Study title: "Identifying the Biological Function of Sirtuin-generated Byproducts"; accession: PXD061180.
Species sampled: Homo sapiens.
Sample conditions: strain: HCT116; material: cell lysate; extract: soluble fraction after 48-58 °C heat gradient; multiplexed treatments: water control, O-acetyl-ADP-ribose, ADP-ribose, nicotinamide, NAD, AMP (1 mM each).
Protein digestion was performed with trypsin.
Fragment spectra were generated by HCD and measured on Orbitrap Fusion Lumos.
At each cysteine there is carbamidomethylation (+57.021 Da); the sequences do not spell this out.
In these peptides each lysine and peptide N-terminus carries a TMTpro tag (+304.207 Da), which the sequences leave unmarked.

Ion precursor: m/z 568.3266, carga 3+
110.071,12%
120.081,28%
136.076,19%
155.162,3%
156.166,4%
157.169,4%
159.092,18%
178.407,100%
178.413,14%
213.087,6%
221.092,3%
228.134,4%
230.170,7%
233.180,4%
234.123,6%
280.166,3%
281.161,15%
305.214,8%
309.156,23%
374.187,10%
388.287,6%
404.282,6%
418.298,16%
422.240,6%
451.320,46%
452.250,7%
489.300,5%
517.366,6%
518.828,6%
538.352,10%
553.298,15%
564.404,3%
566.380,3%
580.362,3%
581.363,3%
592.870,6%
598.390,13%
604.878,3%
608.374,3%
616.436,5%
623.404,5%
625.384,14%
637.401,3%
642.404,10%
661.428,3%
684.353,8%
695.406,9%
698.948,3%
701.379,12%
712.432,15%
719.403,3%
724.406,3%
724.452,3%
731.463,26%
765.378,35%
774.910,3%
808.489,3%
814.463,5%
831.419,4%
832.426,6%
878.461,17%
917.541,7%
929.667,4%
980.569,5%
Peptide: M[+15.9949]TPDLLNFK
Estimated confidence: 99%
Modifications: oxidation on M1
Formula: C65[13C]14H129N13[15N]4O21S
Theoretical neutral mass: 1701.9621 Da
Error: -2.4 ppm
Matched intensity: 33%
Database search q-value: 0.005
Order not shown by the fragments: P3-D4
Labelled peaks: immonium F = 120.081; cleaved tag = 305.214; y1 = 451.320; b1 = 452.250; b2-CH4SO = 489.300; b2 = 553.298; y2-NH3 = 581.363; y2 = 598.390; y3-NH3 = 695.406; b4-CH4SO = 701.379; y3 = 712.432; b4 = 765.378; y4-NH3 = 808.489; b5-CH4SO = 814.463; b5 = 878.461